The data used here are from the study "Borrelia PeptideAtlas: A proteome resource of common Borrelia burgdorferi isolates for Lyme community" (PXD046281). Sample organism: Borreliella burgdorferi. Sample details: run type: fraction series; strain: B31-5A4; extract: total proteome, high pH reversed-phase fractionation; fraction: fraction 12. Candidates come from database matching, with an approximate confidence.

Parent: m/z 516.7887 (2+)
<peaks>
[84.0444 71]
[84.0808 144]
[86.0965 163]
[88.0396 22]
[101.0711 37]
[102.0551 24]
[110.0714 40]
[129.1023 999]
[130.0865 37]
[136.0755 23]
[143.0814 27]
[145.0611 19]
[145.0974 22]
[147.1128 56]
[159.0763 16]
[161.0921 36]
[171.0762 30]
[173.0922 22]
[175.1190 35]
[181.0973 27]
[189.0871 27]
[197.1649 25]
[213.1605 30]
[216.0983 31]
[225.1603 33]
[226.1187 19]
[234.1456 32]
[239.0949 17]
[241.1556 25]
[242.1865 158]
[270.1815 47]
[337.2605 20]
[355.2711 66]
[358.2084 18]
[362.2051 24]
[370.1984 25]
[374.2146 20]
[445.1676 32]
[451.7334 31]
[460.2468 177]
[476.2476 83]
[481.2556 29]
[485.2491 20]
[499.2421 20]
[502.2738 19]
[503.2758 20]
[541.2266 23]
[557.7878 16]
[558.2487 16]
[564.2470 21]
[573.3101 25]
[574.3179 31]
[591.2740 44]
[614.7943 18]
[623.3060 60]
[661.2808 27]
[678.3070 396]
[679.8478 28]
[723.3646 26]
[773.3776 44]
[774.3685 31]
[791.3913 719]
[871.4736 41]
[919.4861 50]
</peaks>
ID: KLILFY(+79.97)R
Assignment confidence: probable, 85%
Other possibilities: LKILFY(+79.97)R (outside chance, 10%)
The order of two neighbouring residues is in doubt.
Mods: phosphorylation on Y6
Chemical formula: C48H78N11O12P
Calculated monoisotopic mass: 1031.5569 Da
Precursor error: +5.7 ppm
Observed mass: 1031.563 Da
Residues the ladder does not order: K1-L2, L4-Y6
Annotated peaks (best match): 84.0808 imm(K-NH3), 86.0965 imm(L/I), 136.0755 imm(Y), 175.1190 y(1), 225.1603 b(2)-NH3, 242.1865 b(2), 337.2605 b(3)-H2O, 355.2711 b(3), 661.2808 y(4)-NH3, 678.3070 y(4), 774.3685 y(5)-NH3, 791.3913 y(5)